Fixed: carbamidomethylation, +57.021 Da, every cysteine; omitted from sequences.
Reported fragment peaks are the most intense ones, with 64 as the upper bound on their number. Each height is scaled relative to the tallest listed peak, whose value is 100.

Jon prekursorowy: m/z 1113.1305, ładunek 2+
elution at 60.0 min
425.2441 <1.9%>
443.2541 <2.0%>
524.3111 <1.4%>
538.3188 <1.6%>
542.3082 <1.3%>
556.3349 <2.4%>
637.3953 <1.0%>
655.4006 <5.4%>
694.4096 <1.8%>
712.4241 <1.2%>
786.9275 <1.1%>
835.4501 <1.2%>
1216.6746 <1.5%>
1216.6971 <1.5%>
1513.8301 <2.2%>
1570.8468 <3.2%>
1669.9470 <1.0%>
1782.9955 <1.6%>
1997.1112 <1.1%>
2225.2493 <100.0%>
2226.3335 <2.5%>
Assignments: y11 (1216.6971); y14 +PEA (1513.8301); y15 +G (1570.8468); y16^2 +V (835.4501); y17 +I (1782.9955); y19 +LT (1997.1112); b4 (443.2541); b5 +I (556.3349); b6 +V (655.4006); b7 +G (712.4241); b4-18 (425.2441); b5-18 (538.3188); b6-18 (637.3953); b7-18 (694.4096); p (2225.2493)
Peptide: IDLTIVGPEAPLVAGLKDEFK (90%)
Modified residues: none
Bonds covered: 6 of 20
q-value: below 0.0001
From protein: Phosphoribosylamine--glycine ligase (purD, A0A3M7LCL0)
Observed mass: 2224.246 Da

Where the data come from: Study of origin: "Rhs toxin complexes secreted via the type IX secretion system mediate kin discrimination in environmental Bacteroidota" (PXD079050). The sample originates from Chryseobacterium nematophagum. For digestion, trypsin was used. The measurements were made on timsTOF HT.